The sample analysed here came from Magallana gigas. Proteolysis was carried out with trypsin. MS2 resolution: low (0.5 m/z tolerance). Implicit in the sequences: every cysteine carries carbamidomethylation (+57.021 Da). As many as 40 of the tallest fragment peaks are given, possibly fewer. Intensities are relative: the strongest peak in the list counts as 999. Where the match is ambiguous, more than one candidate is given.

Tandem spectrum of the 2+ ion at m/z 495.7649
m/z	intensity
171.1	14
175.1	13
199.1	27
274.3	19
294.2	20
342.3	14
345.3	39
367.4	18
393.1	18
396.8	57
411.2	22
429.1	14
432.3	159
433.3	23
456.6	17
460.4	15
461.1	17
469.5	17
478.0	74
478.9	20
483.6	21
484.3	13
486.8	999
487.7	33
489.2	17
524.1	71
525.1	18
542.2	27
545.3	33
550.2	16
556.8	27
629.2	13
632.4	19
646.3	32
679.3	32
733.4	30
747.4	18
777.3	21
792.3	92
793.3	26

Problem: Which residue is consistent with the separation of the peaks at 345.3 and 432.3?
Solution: The distance between the peaks is 87.0, which fits the residue mass of serine (S), 87.0.

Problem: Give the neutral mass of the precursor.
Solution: A neutral mass of 989.515 Da follows from (m/z − 1.00728) × 2.

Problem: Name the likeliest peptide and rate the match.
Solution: QETSISAVR - 99%

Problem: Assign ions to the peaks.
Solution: {"y3": 345.3, "y4": 432.3, "y4 isotope": 433.3, "prec-H2O++": 486.8, "b5-NH3": 542.2, "y5": 545.3, "b6": 646.3, "y7": 733.4}

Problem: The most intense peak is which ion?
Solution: m/z 486.8 is labelled prec-H2O++, which refers to the whole peptide after loss of water.

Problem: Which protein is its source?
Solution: Echinoderm microtubule-associated protein-like 1 (CGI_10005339, K1PWP8), residues 625 to 633.